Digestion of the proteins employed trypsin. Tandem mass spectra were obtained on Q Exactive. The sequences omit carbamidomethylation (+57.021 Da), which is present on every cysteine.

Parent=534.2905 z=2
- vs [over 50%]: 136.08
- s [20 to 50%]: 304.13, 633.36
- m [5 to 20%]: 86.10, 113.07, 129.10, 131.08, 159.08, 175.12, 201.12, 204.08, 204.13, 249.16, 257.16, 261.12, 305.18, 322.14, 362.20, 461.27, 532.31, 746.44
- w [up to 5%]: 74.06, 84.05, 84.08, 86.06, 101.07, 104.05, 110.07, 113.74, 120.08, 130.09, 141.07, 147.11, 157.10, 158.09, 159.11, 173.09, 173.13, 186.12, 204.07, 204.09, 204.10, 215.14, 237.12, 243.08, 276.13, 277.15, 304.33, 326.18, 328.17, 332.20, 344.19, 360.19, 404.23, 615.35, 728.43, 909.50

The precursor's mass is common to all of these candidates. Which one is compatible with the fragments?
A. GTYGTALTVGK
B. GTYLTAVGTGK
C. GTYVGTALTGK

The answer is B, GTYLTAVGTGK.

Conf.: almost certain, 99%
Annotation:
147.11: y1
204.13: y2
305.18: y3
362.20: y4
461.27: y5
532.31: y6
633.36: y7
746.44: y8
909.50: y9
159.08: b2
322.14: b3
129.10: y1-H2O
130.09: y1-NH3
186.12: y2-H2O
344.19: y4-H2O
615.35: y7-H2O
728.43: y8-H2O
141.07: b2-H2O
304.13: b3-H2O
131.08: a2
157.10: int. VG
173.09: int. TA
215.14: int. LT
249.16: int. YL-CO
277.15: int. YL
74.06: imm T
84.08: imm K-NH3
86.10: imm L/I
136.08: imm Y